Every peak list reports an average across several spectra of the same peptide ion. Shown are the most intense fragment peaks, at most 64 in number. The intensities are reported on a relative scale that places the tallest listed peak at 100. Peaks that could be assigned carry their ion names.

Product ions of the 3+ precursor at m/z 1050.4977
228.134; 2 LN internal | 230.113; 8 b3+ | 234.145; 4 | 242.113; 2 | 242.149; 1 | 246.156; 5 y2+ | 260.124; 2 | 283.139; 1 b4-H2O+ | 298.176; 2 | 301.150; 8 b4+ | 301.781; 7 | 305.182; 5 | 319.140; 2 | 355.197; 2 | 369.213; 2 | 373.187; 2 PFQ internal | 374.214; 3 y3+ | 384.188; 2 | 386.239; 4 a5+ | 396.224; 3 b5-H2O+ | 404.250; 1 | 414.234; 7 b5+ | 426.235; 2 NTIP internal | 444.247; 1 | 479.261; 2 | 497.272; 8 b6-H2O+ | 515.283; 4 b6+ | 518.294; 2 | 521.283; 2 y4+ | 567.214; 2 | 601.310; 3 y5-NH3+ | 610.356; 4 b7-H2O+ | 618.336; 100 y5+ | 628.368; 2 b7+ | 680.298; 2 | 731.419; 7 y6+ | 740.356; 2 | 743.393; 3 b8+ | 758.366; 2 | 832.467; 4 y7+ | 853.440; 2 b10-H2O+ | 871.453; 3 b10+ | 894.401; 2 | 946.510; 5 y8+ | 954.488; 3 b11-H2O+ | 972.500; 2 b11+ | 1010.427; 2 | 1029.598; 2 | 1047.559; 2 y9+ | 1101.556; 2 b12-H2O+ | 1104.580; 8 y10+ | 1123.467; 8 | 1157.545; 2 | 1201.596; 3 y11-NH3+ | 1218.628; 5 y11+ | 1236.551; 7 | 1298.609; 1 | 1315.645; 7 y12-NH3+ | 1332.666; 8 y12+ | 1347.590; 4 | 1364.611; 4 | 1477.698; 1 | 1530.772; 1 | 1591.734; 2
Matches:
1) TGAALTLDGATFSSET(ph)TLNNGTNTIPFQAR | very low
2) TGAALTLDGATFSS(ph)ETTLNNGTNTIPFQAR | very low
3) TGAALTLDGATFS(ph)SETTLNNGTNTIPFQAR | very low
4) TGAALTLDGATFSSETT(ph)LNNGTNTIPFQAR | very low
The peaks do not settle the modification site.

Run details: The sample was sourced from Escherichia coli. Acquired with HCD fragmentation.